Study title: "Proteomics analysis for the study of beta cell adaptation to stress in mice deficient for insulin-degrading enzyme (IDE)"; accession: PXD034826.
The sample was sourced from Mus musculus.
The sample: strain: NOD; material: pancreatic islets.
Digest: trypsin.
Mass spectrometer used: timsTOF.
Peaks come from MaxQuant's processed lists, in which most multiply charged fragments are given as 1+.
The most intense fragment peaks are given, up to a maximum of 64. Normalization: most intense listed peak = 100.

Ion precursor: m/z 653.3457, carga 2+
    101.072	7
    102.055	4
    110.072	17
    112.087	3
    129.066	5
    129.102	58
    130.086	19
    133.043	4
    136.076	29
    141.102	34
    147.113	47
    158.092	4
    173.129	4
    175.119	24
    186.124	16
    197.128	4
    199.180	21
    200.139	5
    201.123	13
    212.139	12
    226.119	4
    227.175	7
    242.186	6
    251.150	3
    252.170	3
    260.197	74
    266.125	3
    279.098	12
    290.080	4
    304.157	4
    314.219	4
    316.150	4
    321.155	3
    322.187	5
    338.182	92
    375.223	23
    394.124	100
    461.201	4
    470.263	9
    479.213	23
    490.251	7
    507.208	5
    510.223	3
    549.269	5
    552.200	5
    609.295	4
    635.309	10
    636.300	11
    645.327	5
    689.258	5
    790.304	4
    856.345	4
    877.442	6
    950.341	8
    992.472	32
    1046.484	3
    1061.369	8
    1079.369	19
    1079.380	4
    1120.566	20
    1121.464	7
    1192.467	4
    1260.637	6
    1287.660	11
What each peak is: 147.113: y1+; 260.197: y2+; 549.269: y4+; 877.442: y7+; 992.472: y8+; 1120.566: y9+; 186.124: b1+; 314.219: b2+; 1046.484: b8+; 129.102: y1-H2O+; 130.086: y1-NH3+; 242.186: y2-H2O+; 645.327: y5-NH3+; 101.072: Q immonium; 102.055: E immonium; 133.043: C(cam) immonium
First choice: [Carbamidomethyl]-KKDSQIC[Carbamidomethyl]ELK
Reliability: 0.80
Lower-ranked matches: K[Carbamidomethyl]KDSQIC[Carbamidomethyl]ELK - 0.10
Same sequence; the site is what is uncertain.
Protein match: Mesencephalic astrocyte-derived neurotrophic factor (Manf, Q9CXI5) | Location: 108-117 | Organism: Mus musculus | Precursor neutral mass: 1304.677 Da